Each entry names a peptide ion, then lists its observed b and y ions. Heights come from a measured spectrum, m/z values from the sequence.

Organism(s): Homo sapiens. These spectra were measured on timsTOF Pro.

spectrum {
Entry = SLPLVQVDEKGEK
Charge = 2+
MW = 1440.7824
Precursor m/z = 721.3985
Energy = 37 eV
590.314[48.9] "y(5)"
638.387[35.0] "b(6)"
705.341[32.8] "y(6)"
804.410[100.0] "y(7)"
932.468[43.8] "y(8)"
1031.537[38.7] "y(9)"
1144.621[37.2] "y(10)"
}

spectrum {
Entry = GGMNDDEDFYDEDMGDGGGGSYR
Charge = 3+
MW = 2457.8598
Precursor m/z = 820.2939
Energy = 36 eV
246.091[5.3] "b(3)"
338.182[31.9] "y(2)"
360.134[27.4] "b(4)"
425.214[38.1] "y(3)"
475.161[27.9] "b(5)"
478.698[53.1] "y(10)(2+)"
482.236[65.5] "y(4)"
536.212[36.3] "y(11)(2+)"
539.257[87.2] "y(5)"
590.188[56.2] "b(6)"
596.279[100.0] "y(6)"
653.300[53.5] "y(7)"
658.246[27.9] "y(13)(2+)"
719.230[27.9] "b(7)"
739.778[39.8] "y(14)(2+)"
768.327[28.3] "y(8)"
825.349[69.0] "y(9)"
834.257[31.4] "b(8)"
935.347[42.9] "y(17)(2+)"
956.389[47.8] "y(10)"
981.325[24.3] "b(9)"
1071.416[11.5] "y(11)"
1144.389[26.1] "b(10)"
1259.416[8.4] "b(11)"
1315.486[15.5] "y(13)"
1388.458[29.6] "b(12)"
}

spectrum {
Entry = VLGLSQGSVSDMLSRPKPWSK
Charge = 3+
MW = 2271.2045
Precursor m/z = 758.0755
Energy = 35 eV
213.160[100.0] "b(2)"
383.265[47.0] "b(4)"
420.224[50.3] "y(3)"
517.277[32.3] "y(4)"
598.356[35.5] "b(6)"
655.377[28.4] "b(7)"
742.425[33.9] "y(6)"
837.935[51.4] "y(15)(2+)"
901.965[51.9] "y(16)(2+)"
945.481[36.6] "y(17)(2+)"
1030.533[43.2] "y(19)(2+)"
}

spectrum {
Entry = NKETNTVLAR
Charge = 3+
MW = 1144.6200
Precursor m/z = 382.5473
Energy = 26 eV
243.145[70.6] "b(2)"
246.156[83.9] "y(2)"
344.667[55.6] "b(6)(2+)"
359.240[52.4] "y(3)"
372.188[46.5] "b(3)"
458.309[100.0] "y(4)"
473.235[18.2] "b(4)"
559.356[30.0] "y(5)"
587.278[31.5] "b(5)"
688.326[41.7] "b(6)"
774.447[34.8] "y(7)"
}

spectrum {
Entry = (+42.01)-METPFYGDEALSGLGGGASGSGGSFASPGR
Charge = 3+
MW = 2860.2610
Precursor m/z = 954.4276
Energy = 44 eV
303.101[14.2] "b(2)"
329.193[77.7] "y(3)"
404.149[52.7] "b(3)"
416.225[85.2] "y(4)"
487.262[66.9] "y(5)"
501.201[58.1] "b(4)"
533.749[38.5] "y(12)(2+)"
634.331[33.1] "y(6)"
654.800[48.0] "y(16)(2+)"
721.363[61.5] "y(7)"
739.853[51.4] "y(18)(2+)"
778.384[44.6] "y(8)"
811.333[45.3] "b(6)"
835.406[68.3] "y(9)"
922.438[21.6] "y(10)"
979.459[14.9] "y(11)"
1066.491[48.7] "y(12)"
1183.461[45.9] "b(10)"
1229.567[100.0] "y(27)(2+)"
1251.571[39.9] "y(15)"
1308.593[28.4] "y(16)"
}

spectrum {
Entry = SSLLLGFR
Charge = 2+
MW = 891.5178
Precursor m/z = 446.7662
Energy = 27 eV
288.155[33.0] "b(3)"
322.187[33.0] "y(2)"
379.209[31.2] "y(3)"
401.239[26.5] "b(4)"
492.293[73.5] "y(4)"
605.377[100.0] "y(5)"
718.461[20.0] "y(6)"
}

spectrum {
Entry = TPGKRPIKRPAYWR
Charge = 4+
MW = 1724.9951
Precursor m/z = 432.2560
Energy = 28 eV
524.262[60.9] "y(3)"
545.319[100.0] "y(8)(2+)"
595.299[70.5] "y(4)"
692.352[47.8] "y(5)"
776.449[71.3] "b(13)(2+)"
}

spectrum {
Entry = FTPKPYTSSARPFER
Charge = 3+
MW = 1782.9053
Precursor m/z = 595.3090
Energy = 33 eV
249.123[7.8] "b(2)"
274.645[11.8] "y(4)(2+)"
388.214[9.2] "y(6)(2+)"
451.230[6.3] "y(3)"
475.246[12.5] "y(8)(2+)"
525.770[12.0] "y(9)(2+)"
548.283[12.1] "y(4)"
607.302[11.9] "y(10)(2+)"
655.828[100.0] "y(11)(2+)"
719.875[18.1] "y(12)(2+)"
768.402[31.7] "y(13)(2+)"
775.421[8.9] "y(6)"
818.926[8.4] "y(14)(2+)"
835.435[10.0] "b(7)"
949.485[4.7] "y(8)"
1050.533[6.1] "y(9)"
}

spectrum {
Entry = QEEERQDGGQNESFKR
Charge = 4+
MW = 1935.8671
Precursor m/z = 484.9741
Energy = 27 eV
390.704[96.7] "y(6)(2+)"
450.282[64.8] "y(3)"
537.314[76.9] "y(4)"
569.268[69.2] "y(10)(2+)"
666.357[100.0] "y(5)"
672.295[61.5] "b(5)"
775.869[91.2] "y(13)(2+)"
780.400[40.6] "y(6)"
908.458[42.8] "y(7)"
1022.501[53.9] "y(9)"
1029.423[36.3] "b(9)"
}

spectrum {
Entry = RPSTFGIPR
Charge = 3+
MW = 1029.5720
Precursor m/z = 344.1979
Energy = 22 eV
254.161[44.4] "b(2)"
272.172[32.1] "y(2)"
341.193[59.9] "b(3)"
442.241[44.4] "b(4)"
442.277[100.0] "y(4)"
589.346[45.1] "y(5)"
646.331[21.0] "b(6)"
}

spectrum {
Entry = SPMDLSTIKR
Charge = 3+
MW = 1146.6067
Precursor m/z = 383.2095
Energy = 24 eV
303.214[80.7] "y(2)"
359.235[70.6] "y(6)(2+)"
416.298[43.7] "y(3)"
431.159[26.0] "b(4)"
482.268[100.0] "y(8)(2+)"
517.346[18.5] "y(4)"
604.378[54.6] "y(5)"
717.462[67.2] "y(6)"
832.489[41.2] "y(7)"
963.529[41.2] "y(8)"
}

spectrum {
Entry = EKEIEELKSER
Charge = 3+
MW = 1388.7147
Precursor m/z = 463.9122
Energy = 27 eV
381.211[54.1] "y(6)(2+)"
387.187[59.1] "b(3)"
391.194[100.0] "y(3)"
445.733[60.4] "y(7)(2+)"
500.271[53.5] "b(4)"
502.275[91.2] "y(8)(2+)"
519.289[69.2] "y(4)"
566.796[53.5] "y(9)(2+)"
629.314[17.6] "b(5)"
632.373[46.5] "y(5)"
758.357[40.9] "b(6)"
761.415[67.9] "y(6)"
871.441[25.1] "b(7)"
890.458[43.4] "y(7)"
1003.542[23.3] "y(8)"
}

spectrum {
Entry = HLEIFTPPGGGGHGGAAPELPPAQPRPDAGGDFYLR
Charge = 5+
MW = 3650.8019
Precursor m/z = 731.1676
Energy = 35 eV
380.193[43.3] "b(3)"
451.266[75.9] "y(3)"
493.277[67.4] "b(4)"
496.764[100.0] "b(9)(2+)"
582.296[75.9] "b(12)(2+)"
598.335[86.5] "y(4)"
640.345[41.8] "b(5)"
682.341[40.4] "y(12)(2+)"
707.847[63.1] "b(15)(2+)"
741.393[64.6] "b(6)"
743.365[52.5] "b(16)(2+)"
778.884[7.1] "b(17)(2+)"
781.889[79.4] "y(14)(2+)"
830.416[57.5] "y(15)(2+)"
878.942[91.5] "y(16)(2+)"
891.932[44.0] "b(19)(2+)"
898.442[34.0] "y(8)"
935.484[45.4] "y(17)(2+)"
935.499[36.9] "b(8)"
948.474[43.3] "b(20)(2+)"
}

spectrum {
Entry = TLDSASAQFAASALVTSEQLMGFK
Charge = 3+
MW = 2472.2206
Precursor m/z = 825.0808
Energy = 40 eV
417.198[68.3] "b(4)"
482.243[95.2] "y(4)"
570.292[100.0] "y(10)(2+)"
575.267[86.5] "b(6)"
595.327[38.5] "y(5)"
774.363[58.6] "b(8)"
921.431[59.6] "b(9)"
993.504[70.2] "y(19)(2+)"
1040.508[57.7] "y(9)"
}